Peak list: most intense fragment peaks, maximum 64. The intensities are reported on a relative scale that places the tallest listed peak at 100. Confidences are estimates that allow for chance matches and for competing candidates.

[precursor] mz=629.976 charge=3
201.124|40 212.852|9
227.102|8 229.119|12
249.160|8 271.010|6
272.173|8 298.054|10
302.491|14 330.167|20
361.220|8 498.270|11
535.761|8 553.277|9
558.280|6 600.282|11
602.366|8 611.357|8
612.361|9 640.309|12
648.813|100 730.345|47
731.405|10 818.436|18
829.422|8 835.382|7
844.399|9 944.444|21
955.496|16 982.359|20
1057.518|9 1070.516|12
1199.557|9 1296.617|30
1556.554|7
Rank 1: SIEVYPEDHSELQSVR
Assignment confidence: firm, 99%
Could also be: none found
Modified residues: none | Monoisotopic mass: 1886.9010 Da | Explained intensity: 67% | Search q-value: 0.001 | Protein match: Dystroglycan 1 (DAG1, Q14118) | Protein's organism: Homo sapiens
Ion assignments:
m/z 648.813: y11²⁺
m/z 730.345: y12²⁺
m/z 201.124: b2
m/z 1296.617: y11
m/z 330.167: b3
m/z 818.436: y7
m/z 955.496: y8
m/z 1070.516: y9
m/z 229.119: EV internal
m/z 600.282: y10²⁺
m/z 731.405: y6
m/z 844.399: y14²⁺
m/z 1199.557: y10
m/z 602.366: y5
m/z 227.102: PE internal
m/z 361.220: y3
m/z 535.761: y9²⁺

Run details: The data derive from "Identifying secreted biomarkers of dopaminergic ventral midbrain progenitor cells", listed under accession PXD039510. Sampled organism(s): Homo sapiens. Recorded for this sample: method: label-free LC-MS/MS, Q Exactive HF-X. Digest: trypsin. The fragmentation method was HCD.